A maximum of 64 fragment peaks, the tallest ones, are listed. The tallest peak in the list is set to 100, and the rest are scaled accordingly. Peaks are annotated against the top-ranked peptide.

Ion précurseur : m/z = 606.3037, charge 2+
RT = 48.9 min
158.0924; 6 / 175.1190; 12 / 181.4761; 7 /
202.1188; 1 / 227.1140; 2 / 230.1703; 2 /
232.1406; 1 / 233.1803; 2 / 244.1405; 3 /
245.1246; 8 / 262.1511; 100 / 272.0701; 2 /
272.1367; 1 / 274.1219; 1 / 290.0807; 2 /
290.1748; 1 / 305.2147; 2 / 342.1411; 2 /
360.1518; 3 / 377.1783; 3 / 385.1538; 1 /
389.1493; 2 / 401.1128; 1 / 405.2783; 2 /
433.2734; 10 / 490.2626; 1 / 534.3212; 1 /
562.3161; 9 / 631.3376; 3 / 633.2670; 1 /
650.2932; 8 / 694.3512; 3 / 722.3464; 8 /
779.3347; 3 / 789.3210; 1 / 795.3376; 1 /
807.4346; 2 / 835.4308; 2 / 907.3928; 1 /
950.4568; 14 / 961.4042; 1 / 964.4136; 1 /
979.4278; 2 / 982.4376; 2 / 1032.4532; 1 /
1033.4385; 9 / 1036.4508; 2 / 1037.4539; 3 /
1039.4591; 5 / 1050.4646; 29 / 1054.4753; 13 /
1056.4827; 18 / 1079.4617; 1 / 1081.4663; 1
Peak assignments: 175.1190: y1 +R; 262.1511: y2 +S; 377.1783: y3 +D; 490.2626: y4 +L; 650.2932: y5 +C[Carbamidomethyl]; 779.3347: y6 +E; 433.2734: b1 +[TMTpro]-Q; 562.3161: b2 +E; 722.3464: b3 +C[Carbamidomethyl]; 835.4308: b4 +L; 950.4568: b5 +D; 158.0924: y1-NH3; 244.1405: y2-H2O; 245.1246: y2-NH3; 360.1518: y3-NH3; 633.2670: y5-NH3; 405.2783: a1; 534.3212: a2; 694.3512: a3; 807.4346: a4; 272.0701: int EC[Carbamidomethyl]-H2O; 274.1219: int C[Carbamidomethyl]L; 290.0807: int EC[Carbamidomethyl]; 389.1493: int C[Carbamidomethyl]LD; 305.2147: tag ion
Best match: [TMTpro]-QEC[Carbamidomethyl]LDSR (0.99)
Calculated mass: 1210.5937 Da
Precursor mass error: -0.7 ppm
Share of listed intensity explained: 64%
Bond coverage: 6 of 6
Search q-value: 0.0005
Measured neutral mass: 1210.593 Da

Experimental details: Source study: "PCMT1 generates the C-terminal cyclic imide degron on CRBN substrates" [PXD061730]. Species listed for the study: Homo sapiens and Mus musculus. Experimental condition: run type: fraction series; material: hippocampus; tmt channels: wild type and Crbn knockout mice (4 each); fraction: 4. Proteolysis: trypsin. Instrument used: Orbitrap Eclipse. Fragmentation used: HCD.